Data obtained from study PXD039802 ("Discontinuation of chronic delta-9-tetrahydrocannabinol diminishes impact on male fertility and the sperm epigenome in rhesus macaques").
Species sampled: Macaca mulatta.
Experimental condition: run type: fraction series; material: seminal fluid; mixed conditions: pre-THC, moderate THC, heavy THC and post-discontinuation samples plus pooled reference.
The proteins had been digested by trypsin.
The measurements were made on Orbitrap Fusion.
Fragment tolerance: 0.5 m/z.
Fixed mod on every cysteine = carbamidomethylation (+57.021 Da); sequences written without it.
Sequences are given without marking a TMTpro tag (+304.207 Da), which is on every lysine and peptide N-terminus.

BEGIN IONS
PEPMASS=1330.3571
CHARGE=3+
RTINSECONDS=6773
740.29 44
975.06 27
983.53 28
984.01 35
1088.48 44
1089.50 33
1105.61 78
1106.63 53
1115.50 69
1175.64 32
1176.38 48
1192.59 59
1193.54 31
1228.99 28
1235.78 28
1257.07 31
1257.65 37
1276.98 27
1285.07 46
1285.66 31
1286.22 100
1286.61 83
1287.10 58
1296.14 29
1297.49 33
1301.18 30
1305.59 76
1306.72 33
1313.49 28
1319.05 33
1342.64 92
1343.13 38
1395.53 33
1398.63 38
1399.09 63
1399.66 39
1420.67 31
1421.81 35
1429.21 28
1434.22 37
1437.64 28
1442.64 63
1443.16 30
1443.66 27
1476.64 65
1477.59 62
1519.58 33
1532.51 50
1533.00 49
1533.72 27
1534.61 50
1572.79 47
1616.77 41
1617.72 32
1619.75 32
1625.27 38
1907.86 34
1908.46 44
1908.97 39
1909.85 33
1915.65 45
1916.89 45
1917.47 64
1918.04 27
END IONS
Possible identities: not identified